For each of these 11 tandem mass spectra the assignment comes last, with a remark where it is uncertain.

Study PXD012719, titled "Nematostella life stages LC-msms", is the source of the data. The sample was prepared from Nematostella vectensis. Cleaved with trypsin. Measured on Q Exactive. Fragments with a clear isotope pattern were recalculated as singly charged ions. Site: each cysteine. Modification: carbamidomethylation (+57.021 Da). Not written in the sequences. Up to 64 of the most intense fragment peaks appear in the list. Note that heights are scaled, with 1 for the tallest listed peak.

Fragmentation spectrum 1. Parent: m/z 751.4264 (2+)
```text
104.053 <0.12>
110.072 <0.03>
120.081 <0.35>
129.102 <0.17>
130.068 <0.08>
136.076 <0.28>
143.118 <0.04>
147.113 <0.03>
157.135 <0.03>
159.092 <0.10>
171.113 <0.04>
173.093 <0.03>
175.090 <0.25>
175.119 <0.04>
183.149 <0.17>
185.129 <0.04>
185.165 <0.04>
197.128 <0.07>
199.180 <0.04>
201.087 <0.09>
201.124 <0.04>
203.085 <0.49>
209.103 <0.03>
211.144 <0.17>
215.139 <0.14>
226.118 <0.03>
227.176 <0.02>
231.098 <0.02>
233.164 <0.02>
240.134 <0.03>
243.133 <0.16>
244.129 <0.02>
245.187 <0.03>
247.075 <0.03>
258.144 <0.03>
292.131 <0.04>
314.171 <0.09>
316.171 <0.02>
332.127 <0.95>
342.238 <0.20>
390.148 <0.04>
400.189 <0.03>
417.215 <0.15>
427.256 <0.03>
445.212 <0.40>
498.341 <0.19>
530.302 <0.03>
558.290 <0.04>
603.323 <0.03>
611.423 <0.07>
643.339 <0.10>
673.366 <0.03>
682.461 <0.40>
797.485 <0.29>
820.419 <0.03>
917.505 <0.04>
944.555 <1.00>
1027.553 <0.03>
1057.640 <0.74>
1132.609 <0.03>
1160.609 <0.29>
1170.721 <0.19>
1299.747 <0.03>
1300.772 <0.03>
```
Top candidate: MAEIIFDALRPLL
Probability correct: 0.99
Assignments: M immonium 104.053 | F immonium 120.081 | int. AL-CO 157.135 | int. AE-CO 173.093 | a2 175.090 | int. PL-CO 183.149 | int. AL 185.129 | int. AE 201.087 | b2 203.085 | int. PL 211.144 | int. EI-CO 215.139 | y2-H2O 227.176 | int. EI 243.133 | y2 245.187 | int. AEI 314.171 | b3 332.127 | y3 342.238 | a4 417.215 | int. AEII 427.256 | b4 445.212 | y4 498.341 | a5 530.302 | b5 558.290 | y5 611.423 | y6 682.461 | y7 797.485 | y8 944.555 | y9 1057.640 | b10 1160.609 | y10 1170.721

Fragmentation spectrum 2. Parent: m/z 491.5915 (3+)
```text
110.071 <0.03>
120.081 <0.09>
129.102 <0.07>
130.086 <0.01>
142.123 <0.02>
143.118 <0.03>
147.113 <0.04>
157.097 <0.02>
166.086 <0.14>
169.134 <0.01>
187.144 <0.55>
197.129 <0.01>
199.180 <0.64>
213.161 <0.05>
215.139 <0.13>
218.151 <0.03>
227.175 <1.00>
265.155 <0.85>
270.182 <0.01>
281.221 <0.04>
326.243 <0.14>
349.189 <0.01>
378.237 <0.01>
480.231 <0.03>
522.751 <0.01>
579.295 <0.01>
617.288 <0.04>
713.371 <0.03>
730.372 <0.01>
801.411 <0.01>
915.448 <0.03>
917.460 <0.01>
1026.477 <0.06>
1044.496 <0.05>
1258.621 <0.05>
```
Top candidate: TLTLENALHMMAK
Probability correct: 0.99
Assignments: H immonium 110.071 | y1-H2O 129.102 | y1-NH3 130.086 | y1 147.113 | a2 187.144 | b2-H2O 197.129 | b2 215.139 | y2 218.151 | y3 349.189 | y4 480.231 | y9^2 522.751 | y10^2 579.295 | y5 617.288 | y6 730.372 | y7 801.411 | y8 915.448 | y9-H2O 1026.477 | y9 1044.496 | y11 1258.621

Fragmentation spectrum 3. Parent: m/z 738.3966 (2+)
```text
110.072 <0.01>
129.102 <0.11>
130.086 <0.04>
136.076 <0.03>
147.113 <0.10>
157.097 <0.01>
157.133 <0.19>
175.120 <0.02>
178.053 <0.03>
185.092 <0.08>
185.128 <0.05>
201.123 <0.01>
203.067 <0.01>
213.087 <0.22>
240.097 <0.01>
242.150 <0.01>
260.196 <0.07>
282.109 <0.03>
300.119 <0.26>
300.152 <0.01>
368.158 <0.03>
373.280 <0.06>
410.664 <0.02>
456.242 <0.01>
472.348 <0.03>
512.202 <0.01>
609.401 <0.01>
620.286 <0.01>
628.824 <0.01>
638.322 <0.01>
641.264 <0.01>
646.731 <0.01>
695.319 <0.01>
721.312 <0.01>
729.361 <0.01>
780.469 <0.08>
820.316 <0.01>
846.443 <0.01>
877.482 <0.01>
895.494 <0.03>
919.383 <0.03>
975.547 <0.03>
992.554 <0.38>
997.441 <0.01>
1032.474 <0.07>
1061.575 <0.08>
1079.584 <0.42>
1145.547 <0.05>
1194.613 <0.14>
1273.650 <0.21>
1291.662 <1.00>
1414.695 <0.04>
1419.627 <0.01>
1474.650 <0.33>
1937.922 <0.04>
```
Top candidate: ALPDSPDGNHVLLK
Probability correct: 0.99
Assignments: H immonium 110.072 | y1-H2O 129.102 | y1-NH3 130.086 | y1 147.113 | int. SP-CO 157.097 | a2 157.133 | int. SP 185.092 | b2 185.128 | int. DS 203.067 | int. PD 213.087 | y2 260.196 | int. PDS-H2O 282.109 | int. PDS 300.119 | y3 373.280 | y4 472.348 | int. PDSPD 512.202 | y5 609.401 | y7 780.469 | y8-H2O 877.482 | y8 895.494 | y9 992.554 | y10-H2O 1061.575 | y10 1079.584 | y11 1194.613 | y12-H2O 1273.650 | y12 1291.662

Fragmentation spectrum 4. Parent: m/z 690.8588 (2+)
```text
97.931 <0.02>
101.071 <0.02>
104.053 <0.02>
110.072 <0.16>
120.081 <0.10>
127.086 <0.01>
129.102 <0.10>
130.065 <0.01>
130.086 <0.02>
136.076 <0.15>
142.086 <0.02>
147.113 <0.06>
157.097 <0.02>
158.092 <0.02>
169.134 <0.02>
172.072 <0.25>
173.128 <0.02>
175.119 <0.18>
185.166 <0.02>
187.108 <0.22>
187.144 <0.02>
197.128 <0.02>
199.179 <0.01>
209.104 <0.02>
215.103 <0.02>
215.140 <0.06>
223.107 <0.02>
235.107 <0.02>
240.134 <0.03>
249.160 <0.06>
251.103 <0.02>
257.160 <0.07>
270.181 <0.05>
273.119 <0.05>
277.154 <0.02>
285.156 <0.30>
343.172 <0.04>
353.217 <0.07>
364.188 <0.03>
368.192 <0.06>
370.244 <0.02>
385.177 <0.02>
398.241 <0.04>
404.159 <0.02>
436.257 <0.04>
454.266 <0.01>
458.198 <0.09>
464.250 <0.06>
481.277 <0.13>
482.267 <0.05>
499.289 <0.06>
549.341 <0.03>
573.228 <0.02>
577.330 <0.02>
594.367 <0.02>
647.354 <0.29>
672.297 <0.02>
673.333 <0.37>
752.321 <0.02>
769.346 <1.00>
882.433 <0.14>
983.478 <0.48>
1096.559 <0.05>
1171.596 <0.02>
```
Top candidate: GNLITIPVDDN[Ammonia-loss]AR
Probability correct: 0.75
Assignments: y1-NH3 158.092 | int. PV-CO 169.134 | b2 172.072 | y1 175.119 | int. VD-CO 187.108 | int. IT-CO 187.144 | int. PV 197.128 | int. VD 215.103 | int. IT 215.140 | a3 257.160 | b3 285.156 | y3 343.172 | a4 370.244 | y7^2 385.177 | b4 398.241 | y4 458.198 | b5-H2O 481.277 | b5-NH3 482.267 | b5 499.289 | y5 573.228 | b6-H2O 594.367 | y6 672.297 | y7-NH3 752.321 | y7 769.346 | y8 882.433 | y9 983.478 | y10 1096.559

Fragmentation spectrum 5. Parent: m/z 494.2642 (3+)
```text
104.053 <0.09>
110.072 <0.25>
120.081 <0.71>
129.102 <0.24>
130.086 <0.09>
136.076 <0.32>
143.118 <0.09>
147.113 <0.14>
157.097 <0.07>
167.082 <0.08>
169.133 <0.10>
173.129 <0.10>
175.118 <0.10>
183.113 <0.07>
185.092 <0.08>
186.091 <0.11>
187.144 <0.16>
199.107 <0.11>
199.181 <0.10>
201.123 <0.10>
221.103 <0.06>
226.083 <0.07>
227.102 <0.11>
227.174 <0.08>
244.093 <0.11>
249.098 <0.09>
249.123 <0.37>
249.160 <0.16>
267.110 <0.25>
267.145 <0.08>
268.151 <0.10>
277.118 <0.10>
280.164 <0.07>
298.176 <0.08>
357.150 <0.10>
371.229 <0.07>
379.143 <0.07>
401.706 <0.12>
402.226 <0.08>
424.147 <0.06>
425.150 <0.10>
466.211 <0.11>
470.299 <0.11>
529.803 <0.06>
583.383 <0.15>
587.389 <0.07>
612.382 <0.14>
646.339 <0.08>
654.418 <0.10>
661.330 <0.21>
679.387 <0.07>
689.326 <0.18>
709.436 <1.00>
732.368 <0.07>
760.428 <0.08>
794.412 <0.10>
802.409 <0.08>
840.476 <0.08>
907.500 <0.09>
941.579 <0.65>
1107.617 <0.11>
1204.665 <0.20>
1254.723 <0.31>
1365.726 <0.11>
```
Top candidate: FEPSLLDAHPNLK
Probability correct: 0.90
Assignments: H immonium 110.072 | F immonium 120.081 | y1-H2O 129.102 | y1-NH3 130.086 | y1 147.113 | a2 249.123 | b2 277.118 | int. PSL-H2O 280.164 | int. PSL 298.176 | y11^3 402.226 | y6 679.387 | y7 794.412 | y8 907.500 | y10 1107.617 | y11 1204.665

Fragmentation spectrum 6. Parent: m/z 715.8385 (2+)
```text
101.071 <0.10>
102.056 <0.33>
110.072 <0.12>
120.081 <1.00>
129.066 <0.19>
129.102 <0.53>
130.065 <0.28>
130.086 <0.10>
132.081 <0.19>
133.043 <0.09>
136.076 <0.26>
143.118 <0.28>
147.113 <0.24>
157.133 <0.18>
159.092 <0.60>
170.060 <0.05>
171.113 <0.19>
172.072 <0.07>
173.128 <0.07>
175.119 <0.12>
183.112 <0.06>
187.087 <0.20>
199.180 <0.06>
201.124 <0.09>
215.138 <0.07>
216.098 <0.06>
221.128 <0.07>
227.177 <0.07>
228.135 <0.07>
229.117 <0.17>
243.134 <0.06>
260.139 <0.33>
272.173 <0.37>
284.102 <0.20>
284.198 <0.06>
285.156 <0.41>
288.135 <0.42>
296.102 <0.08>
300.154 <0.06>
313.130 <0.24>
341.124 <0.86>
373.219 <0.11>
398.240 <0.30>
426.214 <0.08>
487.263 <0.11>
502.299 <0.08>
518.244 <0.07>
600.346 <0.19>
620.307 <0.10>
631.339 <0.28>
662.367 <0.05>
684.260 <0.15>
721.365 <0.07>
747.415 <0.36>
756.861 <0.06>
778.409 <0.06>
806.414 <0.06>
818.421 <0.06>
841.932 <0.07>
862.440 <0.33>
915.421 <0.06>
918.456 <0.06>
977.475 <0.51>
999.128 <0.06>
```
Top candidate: WN[Ammonia-loss]GLDDFLNTPR
Probability correct: 0.70
Assignments: F immonium 120.081 | int. GL-CO 143.118 | W immonium 159.092 | int. GL 171.113 | y1 175.119 | int. LD-CO 201.124 | int. NT 216.098 | int. LN 228.135 | int. LD 229.117 | y2 272.173 | b2 284.102 | a3 313.130 | b3 341.124 | y3 373.219 | y4 487.263 | y5 600.346 | b6 684.260 | y6 747.415 | y7 862.440 | y8 977.475

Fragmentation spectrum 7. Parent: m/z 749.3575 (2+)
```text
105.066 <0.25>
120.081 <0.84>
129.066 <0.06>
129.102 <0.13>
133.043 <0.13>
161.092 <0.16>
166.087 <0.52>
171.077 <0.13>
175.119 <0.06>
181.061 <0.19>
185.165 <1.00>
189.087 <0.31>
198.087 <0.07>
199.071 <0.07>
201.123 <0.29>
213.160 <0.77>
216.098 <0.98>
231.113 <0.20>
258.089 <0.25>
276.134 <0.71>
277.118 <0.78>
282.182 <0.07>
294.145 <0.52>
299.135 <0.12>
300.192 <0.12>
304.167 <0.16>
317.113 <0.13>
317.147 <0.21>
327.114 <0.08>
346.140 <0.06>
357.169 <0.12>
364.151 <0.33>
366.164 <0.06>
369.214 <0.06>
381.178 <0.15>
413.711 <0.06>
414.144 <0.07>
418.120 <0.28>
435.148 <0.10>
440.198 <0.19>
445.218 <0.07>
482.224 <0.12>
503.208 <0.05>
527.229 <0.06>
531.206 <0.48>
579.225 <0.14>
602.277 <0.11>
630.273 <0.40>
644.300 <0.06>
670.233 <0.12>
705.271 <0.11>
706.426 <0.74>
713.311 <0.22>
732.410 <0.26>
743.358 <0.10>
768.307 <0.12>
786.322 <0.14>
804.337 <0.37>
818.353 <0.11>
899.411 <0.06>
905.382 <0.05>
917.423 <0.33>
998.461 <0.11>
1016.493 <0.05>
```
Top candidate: LVSSPCCIVTSQF
Probability correct: 0.99
Assignments: F immonium 120.081 | C(cam) immonium 133.043 | int. TS-CO 161.092 | y1 166.087 | int. TS-H2O 171.077 | a2 185.165 | int. TS 189.087 | int. SQ-H2O 198.087 | int. VT 201.123 | b2 213.160 | int. SQ 216.098 | int. PC 258.089 | y2-H2O 276.134 | y2-NH3 277.118 | b3-H2O 282.182 | y2 294.145 | int. TSQ-H2O 299.135 | b3 300.192 | int. TSQ 317.147 | y3-NH3 364.151 | b4-H2O 369.214 | y3 381.178 | int. PCC 418.120 | y4 482.224 | int. PCCI 531.206 | int. PCCIV 630.273 | b7-H2O 786.322 | b7 804.337 | b8-H2O 899.411 | b8 917.423 | b9 1016.493

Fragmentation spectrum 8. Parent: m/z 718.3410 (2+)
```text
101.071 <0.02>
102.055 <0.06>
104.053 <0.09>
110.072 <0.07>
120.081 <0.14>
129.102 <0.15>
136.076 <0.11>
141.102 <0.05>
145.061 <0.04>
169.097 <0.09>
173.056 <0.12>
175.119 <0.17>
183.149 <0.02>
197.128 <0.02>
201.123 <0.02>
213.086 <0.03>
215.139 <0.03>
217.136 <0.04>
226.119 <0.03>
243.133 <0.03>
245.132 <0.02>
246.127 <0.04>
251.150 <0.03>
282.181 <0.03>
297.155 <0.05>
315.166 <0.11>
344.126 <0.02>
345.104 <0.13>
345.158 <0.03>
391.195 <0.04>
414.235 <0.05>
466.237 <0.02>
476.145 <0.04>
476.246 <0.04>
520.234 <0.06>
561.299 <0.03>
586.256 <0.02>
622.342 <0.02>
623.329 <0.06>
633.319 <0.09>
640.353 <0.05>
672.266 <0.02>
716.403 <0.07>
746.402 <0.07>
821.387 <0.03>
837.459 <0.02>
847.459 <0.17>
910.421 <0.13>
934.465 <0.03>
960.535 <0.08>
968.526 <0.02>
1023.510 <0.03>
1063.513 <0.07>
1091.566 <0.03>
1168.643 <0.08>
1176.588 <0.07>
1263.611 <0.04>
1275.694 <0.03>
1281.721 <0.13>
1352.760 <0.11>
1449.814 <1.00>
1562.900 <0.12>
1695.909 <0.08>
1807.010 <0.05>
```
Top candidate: [Carbamyl]-EGDMLTLLESER
Probability correct: 0.90
Assignments: E immonium 102.055 | M immonium 104.053 | a1 145.061 | b1 173.056 | y1 175.119 | b3 345.104 | y3 391.195 | b4 476.145 | y4 520.234 | y5 633.319 | b6-H2O 672.266 | y6 746.402 | y7 847.459 | y8 960.535 | y9 1091.566 | y11 1263.611

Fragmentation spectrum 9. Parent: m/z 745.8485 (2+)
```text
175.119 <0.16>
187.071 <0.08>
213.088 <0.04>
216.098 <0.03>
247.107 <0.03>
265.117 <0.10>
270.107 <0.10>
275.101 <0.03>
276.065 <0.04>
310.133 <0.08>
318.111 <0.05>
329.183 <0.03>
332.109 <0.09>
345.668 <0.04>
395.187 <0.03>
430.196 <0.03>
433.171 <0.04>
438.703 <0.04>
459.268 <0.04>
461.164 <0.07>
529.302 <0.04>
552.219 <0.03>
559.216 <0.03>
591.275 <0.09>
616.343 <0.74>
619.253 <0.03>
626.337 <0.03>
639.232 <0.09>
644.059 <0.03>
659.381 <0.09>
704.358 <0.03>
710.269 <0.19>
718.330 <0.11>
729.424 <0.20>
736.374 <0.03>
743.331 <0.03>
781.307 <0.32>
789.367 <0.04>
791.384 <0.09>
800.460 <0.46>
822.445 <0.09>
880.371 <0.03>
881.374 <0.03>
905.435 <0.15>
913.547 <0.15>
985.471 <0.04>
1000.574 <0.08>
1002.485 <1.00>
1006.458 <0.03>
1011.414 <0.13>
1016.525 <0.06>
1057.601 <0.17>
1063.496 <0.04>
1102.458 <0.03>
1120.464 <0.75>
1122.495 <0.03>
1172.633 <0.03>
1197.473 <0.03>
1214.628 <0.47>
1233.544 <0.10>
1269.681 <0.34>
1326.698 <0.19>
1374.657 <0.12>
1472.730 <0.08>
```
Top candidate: DCPTGHYSIGGGIR as its M+1 isotope
Probability correct: 0.75
Assignments: y1 175.119 | b2 276.065 | y5 459.268 | y7 659.381 | y8 822.445 | y10 1016.525 | y12 1214.628 | y13 1374.657

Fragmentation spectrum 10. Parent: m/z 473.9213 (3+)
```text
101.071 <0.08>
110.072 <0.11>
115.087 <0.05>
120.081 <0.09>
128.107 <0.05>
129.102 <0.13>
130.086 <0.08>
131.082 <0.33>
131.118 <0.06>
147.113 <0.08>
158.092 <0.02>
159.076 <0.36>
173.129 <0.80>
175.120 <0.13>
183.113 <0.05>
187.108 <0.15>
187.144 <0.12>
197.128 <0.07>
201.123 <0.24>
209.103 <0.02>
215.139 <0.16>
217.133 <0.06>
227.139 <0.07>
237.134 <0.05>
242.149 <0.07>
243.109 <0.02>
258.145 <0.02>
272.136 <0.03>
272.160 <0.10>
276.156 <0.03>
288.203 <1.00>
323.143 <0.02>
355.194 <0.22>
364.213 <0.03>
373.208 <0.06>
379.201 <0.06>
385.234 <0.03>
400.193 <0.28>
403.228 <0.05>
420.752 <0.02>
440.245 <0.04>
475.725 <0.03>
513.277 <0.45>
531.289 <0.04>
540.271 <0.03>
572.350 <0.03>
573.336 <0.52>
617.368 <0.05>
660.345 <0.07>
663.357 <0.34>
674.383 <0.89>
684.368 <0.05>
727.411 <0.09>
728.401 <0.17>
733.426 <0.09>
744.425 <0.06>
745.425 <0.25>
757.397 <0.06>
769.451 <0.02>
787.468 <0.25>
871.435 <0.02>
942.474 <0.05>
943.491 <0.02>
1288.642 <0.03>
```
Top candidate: IQVHANPFLQN[Ammonia-loss]R
Probability correct: 0.55
Other possibilities: IQVHANPFLQ[Ammonia-loss]NR - 0.20
Assignments, taking the likeliest candidate: Q immonium 101.071 | H immonium 110.072 | F immonium 120.081 | y1-NH3 158.092 | y1 175.120 | b2 242.149 | y2 272.136 | int. HAN 323.143 | y6^2 379.201 | y3 400.193 | y4 513.277 | y9^2 540.271 | y5 660.345 | b6 663.357 | y6 757.397 | y7 871.435 | y8 942.474

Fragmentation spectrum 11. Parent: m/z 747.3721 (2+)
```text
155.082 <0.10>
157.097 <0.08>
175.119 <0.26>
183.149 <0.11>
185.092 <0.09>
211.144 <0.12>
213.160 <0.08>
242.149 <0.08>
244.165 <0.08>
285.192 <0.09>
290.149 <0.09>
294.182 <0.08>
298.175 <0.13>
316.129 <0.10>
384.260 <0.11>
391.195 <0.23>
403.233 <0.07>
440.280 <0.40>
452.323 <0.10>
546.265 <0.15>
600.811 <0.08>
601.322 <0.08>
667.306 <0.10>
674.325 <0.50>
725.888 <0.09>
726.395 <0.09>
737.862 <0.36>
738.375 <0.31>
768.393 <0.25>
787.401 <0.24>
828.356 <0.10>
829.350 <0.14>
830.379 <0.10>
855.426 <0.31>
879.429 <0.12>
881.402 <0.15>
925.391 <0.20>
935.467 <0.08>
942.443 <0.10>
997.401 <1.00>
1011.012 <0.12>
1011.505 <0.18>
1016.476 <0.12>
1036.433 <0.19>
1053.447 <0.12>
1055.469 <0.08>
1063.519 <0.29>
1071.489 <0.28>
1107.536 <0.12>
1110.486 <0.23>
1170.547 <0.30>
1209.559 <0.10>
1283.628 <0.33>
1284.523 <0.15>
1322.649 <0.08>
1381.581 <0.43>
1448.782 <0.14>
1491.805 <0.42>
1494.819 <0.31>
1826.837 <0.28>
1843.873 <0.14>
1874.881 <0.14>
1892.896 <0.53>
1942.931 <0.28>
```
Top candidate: K[Carbamyl]LVIPSDMGYGDR
Probability correct: 0.60
Other possibilities: [Carbamyl]-KLVIPSDMGYGDR - 0.30
Assignments, taking the likeliest candidate: y1 175.119 | b2 285.192 | y2 290.149 | b3 384.260 | p-H2O^2 738.375 | y9 997.401 | y10 1110.486 | y11 1209.559 | y12 1322.649